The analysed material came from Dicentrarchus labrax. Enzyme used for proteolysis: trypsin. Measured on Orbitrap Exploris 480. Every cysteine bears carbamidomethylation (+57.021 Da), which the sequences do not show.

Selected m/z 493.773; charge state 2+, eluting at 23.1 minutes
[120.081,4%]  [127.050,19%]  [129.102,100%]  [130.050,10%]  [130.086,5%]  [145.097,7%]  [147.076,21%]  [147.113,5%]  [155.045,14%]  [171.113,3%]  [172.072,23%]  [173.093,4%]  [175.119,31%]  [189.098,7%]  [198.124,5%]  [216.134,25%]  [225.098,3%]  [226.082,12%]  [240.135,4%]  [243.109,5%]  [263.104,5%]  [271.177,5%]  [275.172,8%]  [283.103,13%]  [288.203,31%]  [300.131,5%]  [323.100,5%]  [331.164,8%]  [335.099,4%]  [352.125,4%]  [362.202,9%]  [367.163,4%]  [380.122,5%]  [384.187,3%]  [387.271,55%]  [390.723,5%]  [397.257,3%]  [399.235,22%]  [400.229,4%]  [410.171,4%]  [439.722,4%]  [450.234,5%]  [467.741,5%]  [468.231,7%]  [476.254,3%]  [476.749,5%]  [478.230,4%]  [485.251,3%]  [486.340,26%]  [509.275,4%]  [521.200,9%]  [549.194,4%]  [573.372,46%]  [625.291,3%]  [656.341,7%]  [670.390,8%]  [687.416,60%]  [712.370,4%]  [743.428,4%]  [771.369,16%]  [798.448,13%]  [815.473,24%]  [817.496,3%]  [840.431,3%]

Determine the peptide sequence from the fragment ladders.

The 2+ precursor at m/z 493.773 corresponds to a neutral mass of 985.531 Da.

y series, reading in from the C-terminus, initial value water plus a proton (19.018):
y1 175.119: +156.101 = R
y2 288.203: +113.084 = L/I
y3 387.271: +99.068 = V
y4 486.340: +99.069 = V
y5 573.372: +87.032 = S
y6 687.416: +114.044 = N
y7 815.473: +128.057 = Q
MH+ exceeds the last y ion by 171.07, corresponding to possibly G + N

b series, N-terminal end first, starting from the mass of a proton (1.007):
b2 172.072: +171.065 = possibly G + N
b3 300.131: +128.059 = Q

So far the sequence reads (171.065 Da)QNSVVLR, with masses in place of the unread parts. Any L could be I.

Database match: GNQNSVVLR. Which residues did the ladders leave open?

171.065: GN, 171.064 by calculation
Its calculated mass is 985.530 Da, and the precursor gives 985.531.

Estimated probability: 99%
Fragment matches:
175.119 y1
288.203 y2
387.271 y3
486.340 y4
573.372 y5
687.416 y6
815.473 y7
172.072 b2
300.131 b3
271.177 y2-NH3
670.390 y6-NH3
798.448 y7-NH3
399.235 y7-H2O^2
155.045 b2-NH3
283.103 b3-NH3
243.109 int. NQ
Another precursor seems to contribute: SKDFFSKQ [z=2] - y1 147.076, b2 216.134, y2 275.172, b3 331.164, y3 362.202, b4 478.230, y4 509.275, y5 656.341, y6 771.369, b7 840.431